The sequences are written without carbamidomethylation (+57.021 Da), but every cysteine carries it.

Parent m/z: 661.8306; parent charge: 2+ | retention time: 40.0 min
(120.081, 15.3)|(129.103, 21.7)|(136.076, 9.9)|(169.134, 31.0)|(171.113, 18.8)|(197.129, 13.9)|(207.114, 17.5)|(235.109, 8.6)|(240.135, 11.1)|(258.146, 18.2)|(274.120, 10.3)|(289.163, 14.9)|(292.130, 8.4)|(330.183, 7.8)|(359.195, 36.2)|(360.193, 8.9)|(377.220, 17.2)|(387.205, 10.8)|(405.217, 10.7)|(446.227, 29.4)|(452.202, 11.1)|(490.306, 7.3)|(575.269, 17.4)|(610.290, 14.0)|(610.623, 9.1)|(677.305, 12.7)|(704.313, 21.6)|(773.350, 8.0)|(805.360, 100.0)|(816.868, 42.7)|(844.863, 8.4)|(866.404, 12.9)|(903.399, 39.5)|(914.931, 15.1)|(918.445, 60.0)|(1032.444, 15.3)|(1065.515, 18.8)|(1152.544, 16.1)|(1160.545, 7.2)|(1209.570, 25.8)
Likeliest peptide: LGSFLTEESPDK
Confidence: 0.99
Modifications: none
Monoisotopic mass: 1321.6402 Da
Precursor error: +4.9 ppm
Explained intensity: 63%
Bonds covered: 9 of 11
Order not fixed by the main ion series: P10-K12
Identified fragments: [(120.08, "F immonium"), (129.10, "y1-H2O"), (171.11, "b2"), (207.11, "int SF-CO"), (235.11, "int SF"), (240.14, "b3-H2O"), (258.15, "b3"), (274.12, "int GSF-H2O"), (292.13, "int GSF"), (359.20, "y3"), (377.22, "a4"), (387.21, "b4-H2O"), (405.22, "b4"), (446.23, "y4"), (575.27, "y5"), (704.31, "y6"), (805.36, "y7"), (918.45, "y8"), (1065.52, "y9"), (1152.54, "y10"), (1209.57, "y11")]

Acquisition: The sample analysed here came from Homo sapiens. Fragmentation was carried out by HCD.